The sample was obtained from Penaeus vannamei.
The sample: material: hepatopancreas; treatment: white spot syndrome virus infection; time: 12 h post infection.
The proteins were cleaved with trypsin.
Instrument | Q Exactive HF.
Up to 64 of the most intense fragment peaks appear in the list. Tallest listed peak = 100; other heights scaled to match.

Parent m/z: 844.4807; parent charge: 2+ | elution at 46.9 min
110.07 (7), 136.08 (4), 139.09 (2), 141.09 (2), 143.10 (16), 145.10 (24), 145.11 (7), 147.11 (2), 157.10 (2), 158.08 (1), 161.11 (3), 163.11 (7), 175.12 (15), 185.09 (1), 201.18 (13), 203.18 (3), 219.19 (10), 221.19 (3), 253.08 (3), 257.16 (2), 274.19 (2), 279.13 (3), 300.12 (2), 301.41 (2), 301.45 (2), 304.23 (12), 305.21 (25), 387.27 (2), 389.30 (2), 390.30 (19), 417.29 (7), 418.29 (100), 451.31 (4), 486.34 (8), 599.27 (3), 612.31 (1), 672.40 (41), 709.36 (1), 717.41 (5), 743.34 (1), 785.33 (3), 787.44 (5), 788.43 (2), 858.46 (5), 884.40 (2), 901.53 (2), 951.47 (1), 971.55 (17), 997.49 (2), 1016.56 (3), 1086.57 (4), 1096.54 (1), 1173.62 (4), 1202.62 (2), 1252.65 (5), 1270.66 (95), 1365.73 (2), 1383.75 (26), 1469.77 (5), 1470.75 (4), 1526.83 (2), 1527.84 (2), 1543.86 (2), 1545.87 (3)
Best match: [iTRAQ8plex]-LPSDLADGEVLVR - confident, 99%
Formula: C67[13C]7H126N19[15N]O24
Calculated mass: 1686.9459 Da
Precursor error: +0.6 ppm
Explained intensity: 60%
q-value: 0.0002
Organism: Penaeus vannamei
Neutral mass: 1686.947 Da
Order not fixed by the main ion series: G8-E9
Assignments: y_1 (175.12), y_2 (274.19), y_3 (387.27), y_4 (486.34), y_6 (672.40), y_7 (787.44), y_8 (858.46), y_9 (971.55), y_10 (1086.57), y_11 (1173.62), y_12 (1270.66), b_1 (418.29), b_4 (717.41), b_6 (901.53), b_7 (1016.56), b_9 (1202.62), y_2-NH3 (257.16), y_12-H2O (1252.65), a_1 (390.30), int. PS-CO (157.10), int. PS (185.09), int. PSD (300.12), int. PSDLAD (599.27)